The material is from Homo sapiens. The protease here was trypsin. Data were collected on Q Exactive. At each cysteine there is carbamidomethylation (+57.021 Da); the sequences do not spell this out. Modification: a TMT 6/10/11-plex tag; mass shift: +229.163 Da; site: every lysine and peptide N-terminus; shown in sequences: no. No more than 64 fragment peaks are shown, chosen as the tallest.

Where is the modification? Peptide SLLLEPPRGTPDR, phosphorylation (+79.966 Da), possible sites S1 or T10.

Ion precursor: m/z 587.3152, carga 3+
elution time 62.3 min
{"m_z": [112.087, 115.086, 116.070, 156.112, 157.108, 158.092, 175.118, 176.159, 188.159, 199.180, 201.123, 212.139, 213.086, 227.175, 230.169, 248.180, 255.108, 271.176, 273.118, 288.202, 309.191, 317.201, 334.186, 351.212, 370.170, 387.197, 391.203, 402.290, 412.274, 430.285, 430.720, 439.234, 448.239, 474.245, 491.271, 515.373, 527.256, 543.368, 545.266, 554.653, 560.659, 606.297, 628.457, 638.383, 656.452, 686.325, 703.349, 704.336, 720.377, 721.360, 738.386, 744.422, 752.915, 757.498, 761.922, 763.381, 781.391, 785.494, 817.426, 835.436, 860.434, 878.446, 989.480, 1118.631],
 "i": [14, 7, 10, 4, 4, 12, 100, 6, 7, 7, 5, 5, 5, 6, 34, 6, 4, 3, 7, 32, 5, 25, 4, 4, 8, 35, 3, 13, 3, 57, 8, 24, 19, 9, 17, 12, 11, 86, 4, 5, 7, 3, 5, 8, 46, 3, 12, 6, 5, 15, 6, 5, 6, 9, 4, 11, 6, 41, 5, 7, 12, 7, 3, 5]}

Site = T10; peptide = SLLLEPPRGT(+79.97)PDR. The modification must be on T10, not on S1, to fit b(2) at 430.285, b(3) at 543.368 and b(4) at 656.452.

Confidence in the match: confident
Fragment assignments: y(1) at 175.118 | y(3) at 387.197 | b(1) at 317.201 | b(2) at 430.285 | b(3) at 543.368 | b(4) at 656.452 | b(5) at 785.494 | y(1)-H2O at 157.108 | y(1)-NH3 at 158.092 | y(2)-NH3 at 273.118 | y(3)-NH3 at 370.170 | y(5)-H3PO4 at 527.256 | y(8)-H3PO4++ at 439.234 | b(2)-H2O at 412.274 | b(10)-H3PO4++ at 638.383 | b(12)-H3PO4++ at 744.422 | a(2) at 402.290 | a(3) at 515.373 | a(4) at 628.457 | a(5) at 757.498 | p-H3PO4+++ at 554.653 | internal-LL-CO at 199.180 | internal-PD at 213.086 | internal-LL at 227.175 | internal-PPR at 351.212 | immonium R-NH3 at 112.087 | intact tag at 230.169